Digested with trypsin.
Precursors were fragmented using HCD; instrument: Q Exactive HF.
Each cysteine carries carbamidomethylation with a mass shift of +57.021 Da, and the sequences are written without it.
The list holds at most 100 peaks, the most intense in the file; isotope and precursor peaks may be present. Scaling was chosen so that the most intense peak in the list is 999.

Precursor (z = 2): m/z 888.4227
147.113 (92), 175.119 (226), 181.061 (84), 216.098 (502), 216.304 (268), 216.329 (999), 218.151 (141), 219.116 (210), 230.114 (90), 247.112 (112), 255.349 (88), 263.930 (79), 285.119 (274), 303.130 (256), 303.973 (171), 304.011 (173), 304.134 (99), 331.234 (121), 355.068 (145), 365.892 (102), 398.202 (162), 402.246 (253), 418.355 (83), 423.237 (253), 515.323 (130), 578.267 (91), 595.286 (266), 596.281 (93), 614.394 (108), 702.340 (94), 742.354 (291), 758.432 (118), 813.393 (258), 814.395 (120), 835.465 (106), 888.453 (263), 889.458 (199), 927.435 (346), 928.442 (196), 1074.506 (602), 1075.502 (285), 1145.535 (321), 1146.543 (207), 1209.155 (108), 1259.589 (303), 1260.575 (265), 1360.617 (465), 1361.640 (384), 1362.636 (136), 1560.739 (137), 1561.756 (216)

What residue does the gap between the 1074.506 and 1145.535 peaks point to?
The match is alanine (A): gap 71.029, residue mass 71.037.

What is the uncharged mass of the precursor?
The expression (m/z − 1.00728) × 2 evaluates to 1774.831 Da.

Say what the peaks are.
175.119 [y1 +R] | 423.237 [y3 +TF] | 595.286 [y5 +GD] | 742.354 [y6 +F] | 813.393 [y7 +A] | 927.435 [y8 +N] | 1074.506 [y9 +F] | 1145.535 [y10 +A] | 1259.589 [y11 +N] | 1360.617 [y12 +T] | 1560.739 [y14 +SL] | 216.098 [b2 +SQ] | 303.130 [b3 +S] | 702.340 [b7] | 578.267 [y5-NH3] | 285.119 [b3-H2O] | 398.202 [b4-H2O] | 304.134 [b3 13C] | 814.395 [y7 13C] | 928.442 [y8 13C] | 1075.502 [y9 13C] | 1146.543 [y10 13C]

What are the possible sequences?
SQSLTNAFNAFGDTFR 99%

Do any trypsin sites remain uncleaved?
None.

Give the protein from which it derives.
Synapsin-1 (syn2b, A0A0R4IJU5), residues 655 to 670.

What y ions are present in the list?
y1, y3, y5, y6, y7, y8, y9, y10, y11, y12 and y14.

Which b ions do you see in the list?
b2, b3 and b7.